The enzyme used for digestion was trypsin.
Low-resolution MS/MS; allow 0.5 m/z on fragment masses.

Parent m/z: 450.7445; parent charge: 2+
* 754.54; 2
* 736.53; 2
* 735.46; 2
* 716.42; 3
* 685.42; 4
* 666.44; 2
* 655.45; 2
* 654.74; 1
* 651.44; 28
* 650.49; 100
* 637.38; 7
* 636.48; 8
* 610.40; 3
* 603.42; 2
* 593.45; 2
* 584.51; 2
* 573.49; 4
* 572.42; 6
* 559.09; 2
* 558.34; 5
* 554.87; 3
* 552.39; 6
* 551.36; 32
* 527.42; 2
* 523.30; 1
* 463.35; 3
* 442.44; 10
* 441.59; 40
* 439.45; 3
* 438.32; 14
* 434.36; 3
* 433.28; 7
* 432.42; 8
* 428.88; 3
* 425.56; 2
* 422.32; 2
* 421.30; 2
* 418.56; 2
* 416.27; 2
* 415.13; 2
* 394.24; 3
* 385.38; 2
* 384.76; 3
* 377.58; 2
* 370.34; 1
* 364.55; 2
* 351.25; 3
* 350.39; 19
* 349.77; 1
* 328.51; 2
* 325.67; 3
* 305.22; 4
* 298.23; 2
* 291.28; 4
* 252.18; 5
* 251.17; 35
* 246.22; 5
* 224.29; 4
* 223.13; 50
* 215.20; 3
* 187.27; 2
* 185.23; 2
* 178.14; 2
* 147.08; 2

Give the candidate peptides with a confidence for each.
SYVIFGSK
Confidence: probable

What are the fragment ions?
291.28 y_3, 438.32 y_4, 551.36 y_5, 650.49 y_6, 251.17 b_2, 350.39 b_3, 463.35 b_4, 610.40 b_5, 223.13 a_2, 441.59 precursor-H2O++, 351.25 b_3 iso1, 439.45 y_4 iso1, 552.39 y_5 iso1, 651.44 y_6 iso1

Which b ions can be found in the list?
b2, b3, b4 and b5.

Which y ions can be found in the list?
y3, y4, y5 and y6.

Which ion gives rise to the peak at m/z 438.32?
The signal at m/z 438.32 corresponds to y_4, namely the last 4 residues (FGSK), charge 1+.